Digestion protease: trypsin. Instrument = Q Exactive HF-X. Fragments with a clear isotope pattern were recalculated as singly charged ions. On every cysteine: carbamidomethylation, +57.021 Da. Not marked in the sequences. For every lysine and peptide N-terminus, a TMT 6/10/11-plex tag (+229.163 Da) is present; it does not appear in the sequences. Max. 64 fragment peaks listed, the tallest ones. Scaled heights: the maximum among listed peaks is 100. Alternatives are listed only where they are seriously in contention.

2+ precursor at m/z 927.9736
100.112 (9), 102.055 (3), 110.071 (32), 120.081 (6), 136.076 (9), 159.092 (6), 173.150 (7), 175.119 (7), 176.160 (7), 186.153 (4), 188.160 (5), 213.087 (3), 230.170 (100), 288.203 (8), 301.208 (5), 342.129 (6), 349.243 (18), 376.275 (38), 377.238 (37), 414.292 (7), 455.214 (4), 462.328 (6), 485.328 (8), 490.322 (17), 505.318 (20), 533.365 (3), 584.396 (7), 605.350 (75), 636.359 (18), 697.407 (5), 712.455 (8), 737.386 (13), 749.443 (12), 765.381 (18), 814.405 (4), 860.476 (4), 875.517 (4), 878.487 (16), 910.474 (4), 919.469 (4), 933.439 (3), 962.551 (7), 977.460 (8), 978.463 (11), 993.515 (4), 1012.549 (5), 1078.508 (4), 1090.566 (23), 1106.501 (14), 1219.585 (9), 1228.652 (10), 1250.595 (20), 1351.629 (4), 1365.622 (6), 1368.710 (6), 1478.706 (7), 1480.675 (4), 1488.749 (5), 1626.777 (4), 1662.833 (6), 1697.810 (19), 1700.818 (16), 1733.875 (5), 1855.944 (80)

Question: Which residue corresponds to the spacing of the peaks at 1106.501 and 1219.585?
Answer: The difference is 113.084, which corresponds to leucine or isoleucine (L/I), residue mass 113.084.

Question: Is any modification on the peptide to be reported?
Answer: None.

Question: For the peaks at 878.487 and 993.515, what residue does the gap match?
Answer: Subtraction gives 115.028, which matches the residue mass of aspartate (D) (115.027).

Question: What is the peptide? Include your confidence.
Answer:
1. FLDCPDELMEK | very high

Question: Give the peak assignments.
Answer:
y1 376.275
y2 505.318
y3 636.359
y4 749.443
y5 878.487
y6 993.515
y7 1090.566
y8 1250.595
y9 1365.622
y10 1478.706
b1 377.238
b2 490.322
b3 605.350
b4 765.381
b6 977.460
b7 1106.501
b8 1219.585
y5-H2O 860.476
a1 349.243
a2 462.328
a4 737.386
a7 1078.508
int(PD) 213.087
int(PDE) 342.129
int(PDEL) 455.214
immonium E 102.055
immonium F 120.081
intact tag 230.170

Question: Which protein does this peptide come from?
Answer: Epidermal retinol dehydrogenase 2 (SDR16C5, Q8N3Y7), residues 134 to 144.

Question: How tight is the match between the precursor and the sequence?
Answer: The m/z should be 927.9727 in theory, so the error is +0.9 ppm.